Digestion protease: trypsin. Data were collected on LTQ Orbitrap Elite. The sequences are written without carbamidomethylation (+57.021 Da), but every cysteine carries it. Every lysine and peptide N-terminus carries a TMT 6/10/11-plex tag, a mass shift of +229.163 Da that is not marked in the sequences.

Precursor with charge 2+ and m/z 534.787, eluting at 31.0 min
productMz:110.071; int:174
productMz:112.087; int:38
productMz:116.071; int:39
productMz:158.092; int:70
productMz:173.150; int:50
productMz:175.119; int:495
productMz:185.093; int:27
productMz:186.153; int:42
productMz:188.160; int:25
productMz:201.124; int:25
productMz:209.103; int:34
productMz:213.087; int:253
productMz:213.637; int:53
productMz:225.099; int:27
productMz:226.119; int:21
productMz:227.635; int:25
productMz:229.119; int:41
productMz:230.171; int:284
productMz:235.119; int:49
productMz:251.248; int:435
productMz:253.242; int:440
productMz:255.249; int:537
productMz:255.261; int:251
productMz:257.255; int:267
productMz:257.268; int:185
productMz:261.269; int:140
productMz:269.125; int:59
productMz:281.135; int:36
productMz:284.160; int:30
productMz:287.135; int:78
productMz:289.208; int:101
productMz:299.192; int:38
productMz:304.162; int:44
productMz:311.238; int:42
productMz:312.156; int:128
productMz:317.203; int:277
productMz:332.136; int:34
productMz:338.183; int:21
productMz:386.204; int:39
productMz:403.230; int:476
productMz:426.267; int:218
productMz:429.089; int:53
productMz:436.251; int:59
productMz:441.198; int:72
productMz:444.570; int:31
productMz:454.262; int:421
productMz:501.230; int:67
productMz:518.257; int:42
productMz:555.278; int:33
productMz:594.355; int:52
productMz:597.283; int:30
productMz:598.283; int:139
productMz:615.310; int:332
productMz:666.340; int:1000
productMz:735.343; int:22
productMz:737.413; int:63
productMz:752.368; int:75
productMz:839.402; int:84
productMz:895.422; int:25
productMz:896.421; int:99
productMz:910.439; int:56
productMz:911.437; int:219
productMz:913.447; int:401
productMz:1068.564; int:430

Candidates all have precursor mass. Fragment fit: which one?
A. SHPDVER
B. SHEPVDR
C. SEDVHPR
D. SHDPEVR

A fits best. b and y ions matched in the spectrum: 9 for A, 5 for B, 3 for C and 7 for D.

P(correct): 0.99
Peaks accounted for:
  175.119 y1
  304.162 y2
  403.230 y3
  518.257 y4
  615.310 y5
  752.368 y6
  317.203 b1
  454.262 b2
  666.340 b4
  158.092 y1-17
  287.135 y2-17
  386.204 y3-17
  501.230 y4-17
  598.283 y5-17
  735.343 y6-17
  436.251 b2-18
  289.208 a1
  426.267 a2
  1068.564 prec
  185.093 int PD-28
  201.124 int VE-28
  213.087 int PD
  229.119 int VE
  235.119 int HP
  312.156 int PDV
  441.198 int PDVE
  110.071 immonium H
  112.087 immonium R-17
  230.171 cleaved tag